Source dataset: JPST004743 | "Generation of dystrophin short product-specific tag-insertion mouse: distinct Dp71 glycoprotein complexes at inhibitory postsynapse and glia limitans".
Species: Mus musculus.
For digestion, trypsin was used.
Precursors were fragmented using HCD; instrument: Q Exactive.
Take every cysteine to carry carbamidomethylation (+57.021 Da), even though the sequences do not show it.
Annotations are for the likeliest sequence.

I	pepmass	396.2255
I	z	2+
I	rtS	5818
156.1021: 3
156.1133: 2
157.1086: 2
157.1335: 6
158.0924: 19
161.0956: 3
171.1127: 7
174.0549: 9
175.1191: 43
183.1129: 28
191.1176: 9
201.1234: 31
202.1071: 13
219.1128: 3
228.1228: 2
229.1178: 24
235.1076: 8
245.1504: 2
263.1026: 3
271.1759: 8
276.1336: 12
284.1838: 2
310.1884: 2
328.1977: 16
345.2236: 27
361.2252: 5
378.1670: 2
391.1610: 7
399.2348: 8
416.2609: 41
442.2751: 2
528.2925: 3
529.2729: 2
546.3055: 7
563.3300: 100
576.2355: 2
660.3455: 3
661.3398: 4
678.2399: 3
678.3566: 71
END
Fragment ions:
m/z 175.1191: y1 +R
m/z 345.2236: y3 +GL
m/z 416.2609: y4 +A
m/z 563.3300: y5 +F
m/z 678.3566: y6 +D
m/z 229.1178: b2 +ID
m/z 157.1086: y1-H2O
m/z 158.0924: y1-NH3
m/z 271.1759: y2-NH3
m/z 328.1977: y3-NH3
m/z 399.2348: y4-NH3
m/z 546.3055: y5-NH3
m/z 660.3455: y6-H2O
m/z 201.1234: a2
m/z 171.1127: int. GL
m/z 191.1176: int. FA-CO
m/z 219.1128: int. FA
m/z 235.1076: int. DF-CO
m/z 263.1026: int. DF
m/z 276.1336: int. FAG
m/z 391.1610: int. DFAG
What it could be:
1) IDFAGLR	0.99
Modifications: none
Elemental formula: C36H58N10O10
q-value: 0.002
From protein: Slit homolog 2 protein (Slit2, Q9R1B9)
Position in protein: 73-79
Taxon: Mus musculus
Precursor neutral mass: 790.436 Da